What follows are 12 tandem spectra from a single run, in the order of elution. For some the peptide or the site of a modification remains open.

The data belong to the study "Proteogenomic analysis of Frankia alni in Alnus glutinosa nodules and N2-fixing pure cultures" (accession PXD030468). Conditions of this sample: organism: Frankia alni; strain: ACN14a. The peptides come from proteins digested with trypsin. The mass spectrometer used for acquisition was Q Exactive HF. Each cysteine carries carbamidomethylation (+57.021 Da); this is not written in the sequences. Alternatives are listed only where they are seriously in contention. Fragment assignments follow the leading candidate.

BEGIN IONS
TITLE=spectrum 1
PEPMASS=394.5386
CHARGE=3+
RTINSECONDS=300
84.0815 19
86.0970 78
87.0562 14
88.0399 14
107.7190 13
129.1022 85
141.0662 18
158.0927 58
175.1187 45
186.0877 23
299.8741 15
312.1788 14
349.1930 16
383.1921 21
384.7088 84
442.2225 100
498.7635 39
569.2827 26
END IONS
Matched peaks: 175.1187 -> y1 +R, 312.1788 -> y2 +H, 569.2827 -> y4 +EQ, 349.1930 -> y5 2+ +K, 384.7088 -> y6 2+ +A, 442.2225 -> y7 2+ +D, 498.7635 -> y8 2+ +L, 186.0877 -> b2 +NA, 87.0562 -> a1, 158.0927 -> a2, 84.0815 -> immonium K-NH3, 86.0970 -> immonium L/I, 88.0399 -> immonium D
Candidate sequences:
1) NALDAKEQHR (99%)
Modified residues: none
Cleavages seen: 7 of 9
Observed mass: 1180.594 Da
Order not fixed by the main ion series: N1-A2, E7-Q8

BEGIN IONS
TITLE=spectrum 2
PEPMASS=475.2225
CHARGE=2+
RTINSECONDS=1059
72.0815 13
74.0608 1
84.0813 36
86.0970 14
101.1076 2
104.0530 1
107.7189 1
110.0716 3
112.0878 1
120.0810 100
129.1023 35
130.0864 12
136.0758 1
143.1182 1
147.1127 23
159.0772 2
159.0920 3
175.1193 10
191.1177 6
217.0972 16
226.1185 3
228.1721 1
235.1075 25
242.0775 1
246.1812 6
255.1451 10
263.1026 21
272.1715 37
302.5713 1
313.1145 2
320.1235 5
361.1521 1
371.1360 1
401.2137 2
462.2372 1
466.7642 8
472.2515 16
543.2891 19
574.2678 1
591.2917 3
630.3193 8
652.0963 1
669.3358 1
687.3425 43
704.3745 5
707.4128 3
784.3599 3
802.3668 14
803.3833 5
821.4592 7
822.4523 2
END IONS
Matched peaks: nothing assigned
Candidate sequences: not identified
Observed mass: 948.430 Da

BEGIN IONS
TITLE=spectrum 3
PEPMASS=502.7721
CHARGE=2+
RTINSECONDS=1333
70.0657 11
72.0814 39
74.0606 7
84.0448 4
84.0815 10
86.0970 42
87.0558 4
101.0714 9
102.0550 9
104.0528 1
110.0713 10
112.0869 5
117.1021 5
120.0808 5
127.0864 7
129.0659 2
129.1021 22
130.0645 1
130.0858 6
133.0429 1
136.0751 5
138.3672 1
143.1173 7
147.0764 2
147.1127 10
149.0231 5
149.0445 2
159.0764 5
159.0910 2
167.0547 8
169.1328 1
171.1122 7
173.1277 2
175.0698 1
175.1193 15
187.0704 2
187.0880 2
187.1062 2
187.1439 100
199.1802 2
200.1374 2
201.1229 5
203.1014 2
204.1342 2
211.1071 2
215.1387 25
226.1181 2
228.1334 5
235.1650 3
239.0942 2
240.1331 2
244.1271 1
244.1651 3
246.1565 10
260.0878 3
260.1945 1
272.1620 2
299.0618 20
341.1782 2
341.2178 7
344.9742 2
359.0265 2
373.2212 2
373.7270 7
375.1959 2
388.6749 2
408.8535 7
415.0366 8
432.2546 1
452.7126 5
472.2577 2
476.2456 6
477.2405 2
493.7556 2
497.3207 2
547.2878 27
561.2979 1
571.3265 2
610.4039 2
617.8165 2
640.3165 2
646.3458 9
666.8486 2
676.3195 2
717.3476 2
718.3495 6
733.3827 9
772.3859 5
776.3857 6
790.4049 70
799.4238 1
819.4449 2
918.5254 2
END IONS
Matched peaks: 175.1193 -> y1 +R, 246.1565 -> y2 +A, 375.1959 -> y3 +E, 646.3458 -> y6 +SAL, 733.3827 -> y7 +S, 790.4049 -> y8 +G, 215.1387 -> b2 +TL, 272.1620 -> b3 +G, 772.3859 -> y8-H2O, 341.1782 -> b4-H2O, 74.0606 -> a1, 187.1439 -> a2, 244.1651 -> a3, 143.1173 -> int(LG-CO), 147.0764 -> int(SS-CO), 159.0764 -> int(SA), 171.1122 -> int(LG), 175.0698 -> int(SS), 84.0448 -> immonium E-H2O, 86.0970 -> immonium L/I, 102.0550 -> immonium E, 112.0869 -> immonium R-NH3
Candidate sequences:
1) TLGSSALEAR (65%)
2) something else (35%)
Observed mass: 1003.530 Da

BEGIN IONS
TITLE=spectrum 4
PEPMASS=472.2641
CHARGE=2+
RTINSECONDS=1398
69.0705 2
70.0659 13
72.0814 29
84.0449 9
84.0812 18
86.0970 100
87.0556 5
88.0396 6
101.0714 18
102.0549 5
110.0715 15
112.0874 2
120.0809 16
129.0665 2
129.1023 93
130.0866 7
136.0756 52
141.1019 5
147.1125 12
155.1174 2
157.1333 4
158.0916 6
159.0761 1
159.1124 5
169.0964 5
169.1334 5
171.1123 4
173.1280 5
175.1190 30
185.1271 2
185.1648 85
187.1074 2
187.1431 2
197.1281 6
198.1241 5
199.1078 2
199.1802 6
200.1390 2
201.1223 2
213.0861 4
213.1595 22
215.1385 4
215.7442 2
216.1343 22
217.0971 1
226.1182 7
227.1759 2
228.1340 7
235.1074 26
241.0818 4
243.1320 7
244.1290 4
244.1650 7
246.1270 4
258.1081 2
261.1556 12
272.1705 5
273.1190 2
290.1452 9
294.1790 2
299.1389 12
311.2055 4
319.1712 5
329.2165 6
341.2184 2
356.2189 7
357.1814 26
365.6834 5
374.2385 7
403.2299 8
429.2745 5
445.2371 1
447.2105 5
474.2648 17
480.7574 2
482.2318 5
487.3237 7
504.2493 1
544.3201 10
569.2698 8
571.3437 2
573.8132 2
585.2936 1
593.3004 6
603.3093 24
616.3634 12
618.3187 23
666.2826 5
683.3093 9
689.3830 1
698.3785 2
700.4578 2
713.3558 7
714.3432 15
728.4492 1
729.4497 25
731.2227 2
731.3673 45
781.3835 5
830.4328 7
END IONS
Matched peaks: 175.1190 -> y1 +R, 290.1452 -> y2 +D, 403.2299 -> y3 +L, 474.2648 -> y4 +A, 603.3093 -> y5 +E, 731.3673 -> y6 +Q, 830.4328 -> y7 +V, 213.1595 -> b2 +IV, 341.2184 -> b3 +Q, 158.0916 -> y1-NH3, 273.1190 -> y2-NH3, 585.2936 -> y5-H2O, 713.3558 -> y6-H2O, 714.3432 -> y6-NH3, 357.1814 -> y6-H2O 2+, 185.1648 -> a2, 157.1333 -> int(AL-CO), 185.1271 -> int(AL), 200.1390 -> int(VQ-CO), 228.1340 -> int(VQ), 258.1081 -> int(QE), 72.0814 -> immonium V, 84.0449 -> immonium E-H2O, 86.0970 -> immonium L/I, 88.0396 -> immonium D, 101.0714 -> immonium Q, 102.0549 -> immonium E, 112.0874 -> immonium R-NH3
Candidate sequences:
1) IVQEALDR (70%)
2) LVQEALDR (25%)
Mass alone cannot separate the I and L versions.
Observed mass: 942.514 Da
Looks chimeric with: DFNSYGSR (2+), giving 319.1712 -> y3, 482.2318 -> y4, 569.2698 -> y5, 683.3093 -> y6

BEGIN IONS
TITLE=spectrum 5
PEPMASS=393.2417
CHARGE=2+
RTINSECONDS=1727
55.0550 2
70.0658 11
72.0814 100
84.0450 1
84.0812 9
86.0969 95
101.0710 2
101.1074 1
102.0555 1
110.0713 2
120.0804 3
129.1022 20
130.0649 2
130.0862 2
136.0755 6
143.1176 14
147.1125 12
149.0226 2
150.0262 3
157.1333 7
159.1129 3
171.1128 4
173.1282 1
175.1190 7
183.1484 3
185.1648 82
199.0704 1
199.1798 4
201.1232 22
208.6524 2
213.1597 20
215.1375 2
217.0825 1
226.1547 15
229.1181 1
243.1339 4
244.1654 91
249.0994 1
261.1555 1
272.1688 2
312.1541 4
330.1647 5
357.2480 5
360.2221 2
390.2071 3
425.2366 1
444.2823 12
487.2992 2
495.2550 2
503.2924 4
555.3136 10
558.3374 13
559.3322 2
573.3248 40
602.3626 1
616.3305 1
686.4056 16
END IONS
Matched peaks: nothing assigned
Candidate sequences: unidentified
Observed mass: 784.469 Da

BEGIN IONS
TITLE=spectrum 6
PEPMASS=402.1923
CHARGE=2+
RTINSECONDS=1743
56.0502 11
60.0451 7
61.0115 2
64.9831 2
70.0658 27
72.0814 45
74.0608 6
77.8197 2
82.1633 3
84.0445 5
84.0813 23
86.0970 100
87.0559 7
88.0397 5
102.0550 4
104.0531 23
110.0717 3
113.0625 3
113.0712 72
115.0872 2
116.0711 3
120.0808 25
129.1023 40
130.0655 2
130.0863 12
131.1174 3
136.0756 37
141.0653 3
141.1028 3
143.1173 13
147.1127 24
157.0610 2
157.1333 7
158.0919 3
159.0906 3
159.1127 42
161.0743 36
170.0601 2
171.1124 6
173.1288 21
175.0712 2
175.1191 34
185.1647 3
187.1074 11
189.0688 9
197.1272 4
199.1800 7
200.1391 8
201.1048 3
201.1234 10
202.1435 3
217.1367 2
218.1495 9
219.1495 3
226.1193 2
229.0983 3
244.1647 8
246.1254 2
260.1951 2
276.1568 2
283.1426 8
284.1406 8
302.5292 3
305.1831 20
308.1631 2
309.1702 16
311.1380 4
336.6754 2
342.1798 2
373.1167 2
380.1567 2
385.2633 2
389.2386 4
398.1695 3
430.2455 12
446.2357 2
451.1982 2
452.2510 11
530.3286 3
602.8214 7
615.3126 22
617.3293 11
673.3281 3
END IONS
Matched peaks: 147.1127 -> y1 +K, 218.1495 -> y2 +A, 305.1831 -> y3 +S, 452.2510 -> y4 +F, 615.3126 -> y5 +Y, 308.1631 -> y5 2+, 189.0688 -> b2 +GM, 129.1023 -> y1-H2O, 130.0863 -> y1-NH3, 200.1391 -> y2-H2O, 201.1234 -> y2-NH3, 161.0743 -> a2, 398.1695 -> int(YFS), 60.0451 -> immonium S, 84.0813 -> immonium K-NH3, 104.0531 -> immonium M, 120.0808 -> immonium F, 136.0756 -> immonium Y
Candidate sequences:
1) GMYFSAK (98%)
Modified residues: none
Cleavages seen: 5 of 6
Observed mass: 802.370 Da
Order not fixed by the main ion series: G1-M2

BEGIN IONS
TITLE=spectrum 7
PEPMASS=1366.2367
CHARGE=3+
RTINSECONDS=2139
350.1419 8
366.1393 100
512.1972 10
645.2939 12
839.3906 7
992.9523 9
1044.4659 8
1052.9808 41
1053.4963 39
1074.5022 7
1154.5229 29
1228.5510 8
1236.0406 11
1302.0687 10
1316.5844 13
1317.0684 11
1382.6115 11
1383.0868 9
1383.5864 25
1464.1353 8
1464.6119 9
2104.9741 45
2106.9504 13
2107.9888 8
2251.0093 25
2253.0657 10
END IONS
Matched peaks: nothing assigned
Candidate sequences: unknown
Observed mass: 4095.688 Da

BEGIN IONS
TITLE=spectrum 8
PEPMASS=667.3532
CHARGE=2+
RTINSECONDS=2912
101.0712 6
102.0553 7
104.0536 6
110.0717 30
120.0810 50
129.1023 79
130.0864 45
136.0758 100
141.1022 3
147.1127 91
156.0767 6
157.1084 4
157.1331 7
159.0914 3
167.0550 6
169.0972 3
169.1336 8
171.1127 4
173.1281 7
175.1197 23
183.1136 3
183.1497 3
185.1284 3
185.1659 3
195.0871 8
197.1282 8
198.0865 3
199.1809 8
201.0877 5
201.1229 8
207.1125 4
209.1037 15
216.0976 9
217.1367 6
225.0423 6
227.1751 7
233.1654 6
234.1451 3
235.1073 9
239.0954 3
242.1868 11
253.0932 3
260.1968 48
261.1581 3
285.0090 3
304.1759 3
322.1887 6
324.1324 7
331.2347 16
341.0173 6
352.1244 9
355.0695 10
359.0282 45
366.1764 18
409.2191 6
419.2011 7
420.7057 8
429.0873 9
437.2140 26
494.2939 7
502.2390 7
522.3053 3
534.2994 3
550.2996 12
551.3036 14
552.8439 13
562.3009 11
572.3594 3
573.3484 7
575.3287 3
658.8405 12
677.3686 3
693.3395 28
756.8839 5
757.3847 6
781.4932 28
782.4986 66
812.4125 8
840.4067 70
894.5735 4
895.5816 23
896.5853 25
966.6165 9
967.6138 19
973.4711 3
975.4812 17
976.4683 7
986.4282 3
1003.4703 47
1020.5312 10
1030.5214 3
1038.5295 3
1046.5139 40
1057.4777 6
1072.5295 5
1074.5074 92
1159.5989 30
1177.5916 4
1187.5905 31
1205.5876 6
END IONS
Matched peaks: 147.1127 -> y1 +K, 260.1968 -> y2 +L, 331.2347 -> y3 +A, 494.2939 -> y4 +Y, 1177.5916 -> y9, 562.3009 -> b4, 693.3395 -> b5 +M, 840.4067 -> b6 +F, 420.7057 -> b6 2+, 1003.4703 -> b7 +Y, 502.2390 -> b7 2+, 1074.5074 -> b8 +A, 1187.5905 -> b9 +L, 129.1023 -> y1-H2O, 130.0864 -> y1-NH3, 242.1868 -> y2-H2O, 1057.4777 -> b8-NH3, 534.2994 -> a4, 812.4125 -> a6, 975.4812 -> a7, 1046.5139 -> a8, 1159.5989 -> a9, 658.8405 -> precursor-NH3 2+, 157.1331 -> int(AL-CO), 185.1284 -> int(AL), 207.1125 -> int(YA-CO), 235.1073 -> int(YA), 102.0553 -> immonium E, 104.0536 -> immonium M, 120.0810 -> immonium F, 136.0758 -> immonium Y
Candidate sequences:
1) RYLEMFYALK (65%)
2) RYIEMFYALK (35%)
Mass alone cannot separate the I and L versions.
Observed mass: 1332.692 Da

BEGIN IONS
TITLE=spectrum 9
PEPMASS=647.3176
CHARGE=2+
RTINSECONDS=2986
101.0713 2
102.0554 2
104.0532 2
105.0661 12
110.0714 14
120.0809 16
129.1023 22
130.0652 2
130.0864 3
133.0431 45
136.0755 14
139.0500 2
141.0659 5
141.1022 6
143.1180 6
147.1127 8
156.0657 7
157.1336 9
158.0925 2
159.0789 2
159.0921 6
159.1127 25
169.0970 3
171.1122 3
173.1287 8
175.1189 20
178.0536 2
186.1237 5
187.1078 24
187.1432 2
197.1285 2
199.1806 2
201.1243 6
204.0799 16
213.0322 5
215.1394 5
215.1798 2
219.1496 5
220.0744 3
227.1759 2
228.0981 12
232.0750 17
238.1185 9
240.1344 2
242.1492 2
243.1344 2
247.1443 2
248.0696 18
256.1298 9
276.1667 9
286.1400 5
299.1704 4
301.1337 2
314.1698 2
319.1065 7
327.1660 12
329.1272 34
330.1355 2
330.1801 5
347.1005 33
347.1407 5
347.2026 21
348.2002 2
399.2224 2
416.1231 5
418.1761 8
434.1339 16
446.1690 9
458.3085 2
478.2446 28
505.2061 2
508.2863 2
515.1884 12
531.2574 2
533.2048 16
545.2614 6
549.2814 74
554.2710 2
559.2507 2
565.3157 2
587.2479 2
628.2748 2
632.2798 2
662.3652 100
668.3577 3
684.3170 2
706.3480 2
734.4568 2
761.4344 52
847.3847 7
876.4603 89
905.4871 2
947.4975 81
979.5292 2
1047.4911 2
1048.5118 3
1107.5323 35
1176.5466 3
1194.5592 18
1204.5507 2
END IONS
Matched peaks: 175.1189 -> y1 +R, 761.4344 -> y7, 876.4603 -> y8 +D, 947.4975 -> y9 +A, 1107.5323 -> y10 +C, 554.2710 -> y10 2+, 1194.5592 -> y11 +S, 187.1078 -> b2 +VS, 347.1407 -> b3 +C, 418.1761 -> b4 +A, 533.2048 -> b5 +D, 158.0925 -> y1-NH3, 545.2614 -> y10-H2O 2+, 1176.5466 -> y11-H2O, 169.0970 -> b2-H2O, 329.1272 -> b3-H2O, 515.1884 -> b5-H2O, 628.2748 -> b6-H2O, 159.1127 -> a2, 505.2061 -> a5, 319.1065 -> int(SCA), 347.1005 -> int(CAD), 434.1339 -> int(SCAD), 104.0532 -> immonium M, 133.0431 -> immonium C(cam)
Candidate sequences:
1) VSCADILAM(ox)AAR (90%)
Modified residues: oxidation on M9
Cleavages seen: 6 of 11
Observed mass: 1292.621 Da
Order not fixed by the main ion series: I6-A11

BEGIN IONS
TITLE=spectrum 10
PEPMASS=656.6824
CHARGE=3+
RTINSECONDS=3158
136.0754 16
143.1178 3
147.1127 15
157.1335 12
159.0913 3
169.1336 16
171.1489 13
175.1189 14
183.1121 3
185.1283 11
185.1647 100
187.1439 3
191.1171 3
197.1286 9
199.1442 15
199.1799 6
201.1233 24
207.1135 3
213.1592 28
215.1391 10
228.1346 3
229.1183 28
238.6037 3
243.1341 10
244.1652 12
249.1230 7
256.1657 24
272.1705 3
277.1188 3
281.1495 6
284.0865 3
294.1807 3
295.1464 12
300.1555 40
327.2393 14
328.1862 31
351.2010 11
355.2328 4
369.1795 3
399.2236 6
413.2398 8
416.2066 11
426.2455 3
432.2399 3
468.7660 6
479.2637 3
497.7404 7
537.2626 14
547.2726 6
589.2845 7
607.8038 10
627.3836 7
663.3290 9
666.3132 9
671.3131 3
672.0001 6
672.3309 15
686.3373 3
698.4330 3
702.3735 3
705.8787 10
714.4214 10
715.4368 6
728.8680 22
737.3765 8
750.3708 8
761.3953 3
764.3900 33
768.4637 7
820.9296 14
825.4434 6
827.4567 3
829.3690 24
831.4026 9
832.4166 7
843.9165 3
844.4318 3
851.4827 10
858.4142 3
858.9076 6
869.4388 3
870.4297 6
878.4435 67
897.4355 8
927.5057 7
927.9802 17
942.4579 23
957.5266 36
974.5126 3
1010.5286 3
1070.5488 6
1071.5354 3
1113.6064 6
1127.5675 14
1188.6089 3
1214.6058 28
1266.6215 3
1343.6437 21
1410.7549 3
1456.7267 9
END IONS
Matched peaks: 147.1127 -> y1 +K, 294.1807 -> y2 +F, 351.2010 -> y3 +G, 1343.6437 -> y12, 672.3309 -> y12 2+, 1456.7267 -> y13 +L, 728.8680 -> y13 2+, 764.3900 -> y14 2+ +A, 820.9296 -> y15 2+ +L, 878.4435 -> y16 2+ +D, 927.9802 -> y17 2+ +V, 213.1592 -> b2 +LV, 328.1862 -> b3 +D, 869.4388 -> y16-H2O 2+, 185.1647 -> a2, 256.1657 -> int(ALA), 300.1555 -> int(DLA), 399.2236 -> int(VDLA), 413.2398 -> int(DLAL), 136.0754 -> immonium Y
Candidate sequences:
1) LVDLALASGKIYEDEGFK (99%)
Modified residues: none
Cleavages seen: 9 of 17
Observed mass: 1967.025 Da
Order not fixed by the main ion series: A7-E15

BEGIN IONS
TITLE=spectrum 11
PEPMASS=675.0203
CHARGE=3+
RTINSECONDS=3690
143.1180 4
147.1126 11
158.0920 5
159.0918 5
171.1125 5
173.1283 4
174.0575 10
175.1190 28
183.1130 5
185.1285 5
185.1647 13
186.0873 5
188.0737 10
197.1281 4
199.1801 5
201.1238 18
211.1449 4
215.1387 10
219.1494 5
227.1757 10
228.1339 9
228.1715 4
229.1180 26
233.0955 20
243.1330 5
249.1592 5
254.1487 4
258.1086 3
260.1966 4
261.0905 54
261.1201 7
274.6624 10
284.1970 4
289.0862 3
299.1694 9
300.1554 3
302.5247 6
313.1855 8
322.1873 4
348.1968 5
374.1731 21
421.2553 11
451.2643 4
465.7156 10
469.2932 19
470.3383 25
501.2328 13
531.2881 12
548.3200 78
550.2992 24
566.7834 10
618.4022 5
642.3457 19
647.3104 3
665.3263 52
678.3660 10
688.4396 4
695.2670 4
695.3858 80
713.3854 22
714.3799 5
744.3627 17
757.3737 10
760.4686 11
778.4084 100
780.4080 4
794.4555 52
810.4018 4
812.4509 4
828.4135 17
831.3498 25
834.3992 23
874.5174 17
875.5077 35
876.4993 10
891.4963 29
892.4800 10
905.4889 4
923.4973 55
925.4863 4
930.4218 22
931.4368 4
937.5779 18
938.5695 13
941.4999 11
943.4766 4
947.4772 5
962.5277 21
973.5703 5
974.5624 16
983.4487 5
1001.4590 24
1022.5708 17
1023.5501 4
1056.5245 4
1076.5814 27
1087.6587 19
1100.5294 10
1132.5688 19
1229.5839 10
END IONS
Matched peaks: 175.1190 -> y1 +R, 322.1873 -> y2 +F, 421.2553 -> y3 +V, 550.2992 -> y4 +E, 665.3263 -> y5 +D, 778.4084 -> y6 +L, 891.4963 -> y7 +I, 962.5277 -> y8 +A, 1076.5814 -> y9 +N, 228.1715 -> b2 +VK, 834.3992 -> b7, 947.4772 -> b8 +I, 1132.5688 -> b10 +NA, 566.7834 -> b10 2+, 158.0920 -> y1-NH3, 647.3104 -> y5-H2O, 211.1449 -> b2-NH3, 299.1694 -> int(INA)
Candidate sequences:
1) VKFSDEQINAILDEVFR (99%)
Modified residues: none
Cleavages seen: 11 of 16
Observed mass: 2022.039 Da
Order not fixed by the main ion series: V1-K2, F3-Q7

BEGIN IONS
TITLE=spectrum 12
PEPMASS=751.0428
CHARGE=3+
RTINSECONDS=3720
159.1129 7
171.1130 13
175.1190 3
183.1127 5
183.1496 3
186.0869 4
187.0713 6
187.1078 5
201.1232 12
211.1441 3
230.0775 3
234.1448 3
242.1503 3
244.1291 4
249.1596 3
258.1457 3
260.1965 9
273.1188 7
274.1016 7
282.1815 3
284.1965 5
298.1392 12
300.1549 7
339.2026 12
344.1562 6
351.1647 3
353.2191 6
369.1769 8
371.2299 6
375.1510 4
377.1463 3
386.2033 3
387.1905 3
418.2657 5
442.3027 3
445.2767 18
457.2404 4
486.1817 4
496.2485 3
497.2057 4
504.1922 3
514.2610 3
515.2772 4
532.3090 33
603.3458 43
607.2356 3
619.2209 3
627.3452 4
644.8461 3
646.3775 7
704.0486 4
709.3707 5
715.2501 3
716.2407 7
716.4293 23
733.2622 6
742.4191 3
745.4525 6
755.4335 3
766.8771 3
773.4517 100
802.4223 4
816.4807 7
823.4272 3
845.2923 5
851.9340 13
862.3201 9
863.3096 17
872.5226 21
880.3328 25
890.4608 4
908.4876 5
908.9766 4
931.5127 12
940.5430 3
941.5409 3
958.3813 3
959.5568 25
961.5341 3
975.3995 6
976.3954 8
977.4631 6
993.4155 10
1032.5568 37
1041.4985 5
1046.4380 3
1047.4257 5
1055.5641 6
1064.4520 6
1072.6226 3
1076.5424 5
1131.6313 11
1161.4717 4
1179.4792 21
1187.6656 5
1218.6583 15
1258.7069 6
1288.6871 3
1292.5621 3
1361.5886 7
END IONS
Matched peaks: 260.1965 -> y2 +IK, 445.2767 -> y4 +GQ, 532.3090 -> y5 +S, 603.3458 -> y6 +A, 716.4293 -> y7 +L, 773.4517 -> y8 +G, 872.5226 -> y9 +V, 959.5568 -> y10 +S, 1187.6656 -> y12 +DL, 1258.7069 -> y13 +A, 274.1016 -> b3 +SGE, 375.1510 -> b4 +T, 504.1922 -> b5 +E, 619.2209 -> b6 +D, 733.2622 -> b7 +N, 880.3328 -> b8 +F, 993.4155 -> b9 +I, 1064.4520 -> b10 +A, 1179.4792 -> b11 +D, 1292.5621 -> b12 +L, 371.2299 -> y3-NH3, 515.2772 -> y5-NH3, 258.1457 -> y5-NH3 2+, 755.4335 -> y8-H2O, 941.5409 -> y10-H2O, 486.1817 -> b5-H2O, 715.2501 -> b7-H2O, 716.2407 -> b7-NH3, 862.3201 -> b8-H2O, 863.3096 -> b8-NH3, 975.3995 -> b9-H2O, 976.3954 -> b9-NH3, 1046.4380 -> b10-H2O, 1047.4257 -> b10-NH3, 1161.4717 -> b11-H2O, 1361.5886 -> b13-H2O, 159.1129 -> int(SV-CO), 171.1130 -> int(GL), 183.1127 -> int(LS-H2O), 186.0869 -> int(GQ), 187.0713 -> int(GE), 187.1078 -> int(SV), 201.1232 -> int(LS), 230.0775 -> int(DN), 242.1503 -> int(QI), 244.1291 -> int(SVG), 273.1188 -> int(SGQ), 300.1549 -> int(IAD), 344.1562 -> int(ASGQ), 377.1463 -> int(DNF), 386.2033 -> int(SGQI), 387.1905 -> int(ADLS)
Candidate sequences:
1) SGETEDNFIADLSVGLASGQIK (99%)
Modified residues: none
Cleavages seen: 17 of 21
Observed mass: 2250.107 Da
Order not fixed by the main ion series: S1-E3, G19-Q20, I21-K22